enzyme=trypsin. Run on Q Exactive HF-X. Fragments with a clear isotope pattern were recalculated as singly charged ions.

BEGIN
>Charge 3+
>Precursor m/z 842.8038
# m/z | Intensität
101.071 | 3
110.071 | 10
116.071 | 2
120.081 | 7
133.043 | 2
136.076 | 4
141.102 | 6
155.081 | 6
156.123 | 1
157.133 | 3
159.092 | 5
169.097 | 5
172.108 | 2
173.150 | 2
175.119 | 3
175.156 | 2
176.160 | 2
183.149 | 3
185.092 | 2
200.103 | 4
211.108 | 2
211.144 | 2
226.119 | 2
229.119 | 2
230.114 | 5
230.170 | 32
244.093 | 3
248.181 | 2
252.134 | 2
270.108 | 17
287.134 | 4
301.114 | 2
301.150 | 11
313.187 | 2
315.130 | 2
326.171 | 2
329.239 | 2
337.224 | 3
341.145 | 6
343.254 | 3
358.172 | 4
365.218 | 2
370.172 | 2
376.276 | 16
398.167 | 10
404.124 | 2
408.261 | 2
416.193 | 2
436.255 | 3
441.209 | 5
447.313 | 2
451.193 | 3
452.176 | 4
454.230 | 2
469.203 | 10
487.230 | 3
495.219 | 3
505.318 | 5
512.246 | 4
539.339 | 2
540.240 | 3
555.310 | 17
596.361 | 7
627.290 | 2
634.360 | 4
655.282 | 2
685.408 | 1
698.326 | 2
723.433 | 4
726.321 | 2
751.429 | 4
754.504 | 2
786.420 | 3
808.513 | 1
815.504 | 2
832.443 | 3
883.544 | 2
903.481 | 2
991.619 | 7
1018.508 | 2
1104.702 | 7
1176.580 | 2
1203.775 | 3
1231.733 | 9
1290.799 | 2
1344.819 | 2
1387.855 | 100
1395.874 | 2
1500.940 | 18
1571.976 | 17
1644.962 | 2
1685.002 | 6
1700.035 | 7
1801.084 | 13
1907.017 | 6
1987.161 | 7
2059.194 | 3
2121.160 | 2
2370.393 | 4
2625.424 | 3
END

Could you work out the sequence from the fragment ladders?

A neutral mass of 2525.390 Da follows from the precursor at m/z 842.8038 with charge 3+.

y-ion ladder, read starting at the C-terminus, from H2O plus a proton (19.018):
y1 376.276: +357.258 = K(+229.16)
y2 505.318: +129.042 = E
y3 634.360: +129.042 = E
y4 991.619: +357.259 = K(+229.16)
y5 1104.702: +113.083 = L/I
y6 1203.775: +99.073 = V
y7 1290.799: +87.024 = S
y8 1387.855: +97.056 = P
y9 1500.940: +113.085 = L/I
y10 1571.976: +71.036 = A
y11 1700.035: +128.059 = Q
y12 1801.084: +101.049 = T
y13 1987.161: +186.077 = W
Delta (MH+ - last y): 539.24 = a gap (residues unknown)

b series, N-terminal end first, starting from the mass of a proton (1.007):
b2 169.097: +168.090 = perhaps A + P (order unknown)
b3 226.119: +57.022 = G
b4 341.145: +115.026 = D
b5 469.203: +128.058 = Q
b6 540.240: +71.037 = A
b7 726.321: +186.081 = W

Partial sequence: {168.090}GDQAWTQALPSVLK[+229.1629]EEK[+229.1629]. L = Leu or Ile.

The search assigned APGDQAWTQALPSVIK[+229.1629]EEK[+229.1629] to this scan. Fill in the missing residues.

AP weighs 168.090, for the gap of 168.090.
Total: 2525.390 Da calculated, 2525.390 Da from the precursor.

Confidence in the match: 99%
Fragment ions: 101.071 -> imm. Q, 141.102 -> a2, 155.081 -> internal-PG, 159.092 -> imm. W, 169.097 -> b2, 172.108 -> internal-QA-CO, 183.149 -> internal-LP-CO, 185.092 -> internal-PS, 200.103 -> internal-QA, 211.144 -> internal-LP, 226.119 -> b3, 230.114 -> internal-TQ, 230.170 -> cleaved tag, 244.093 -> internal-DQ, 270.108 -> internal-PGD, 301.114 -> internal-GDQ, 301.150 -> internal-TQA, 313.187 -> internal-QAL, 315.130 -> internal-DQA, 341.145 -> b4, 376.276 -> y1, 398.167 -> internal-PGDQ, 416.193 -> internal-WTQ, 441.209 -> a5, 451.193 -> b5-H2O, 452.176 -> b5-NH3, 469.203 -> b5, 487.230 -> internal-QAWT, 505.318 -> y2, 512.246 -> a6, 540.240 -> b6, 634.360 -> y3, 655.282 -> internal-PGDQAW, 698.326 -> a7, 726.321 -> b7, 754.504 -> internal-PSVIK[+229.1629], 883.544 -> internal-PSVIK[+229.1629]E, 991.619 -> y4, 1104.702 -> y5, 1203.775 -> y6, 1290.799 -> y7, 1387.855 -> y8, 1500.940 -> y9, 1571.976 -> y10, 1700.035 -> y11, 1801.084 -> y12, 1987.161 -> y13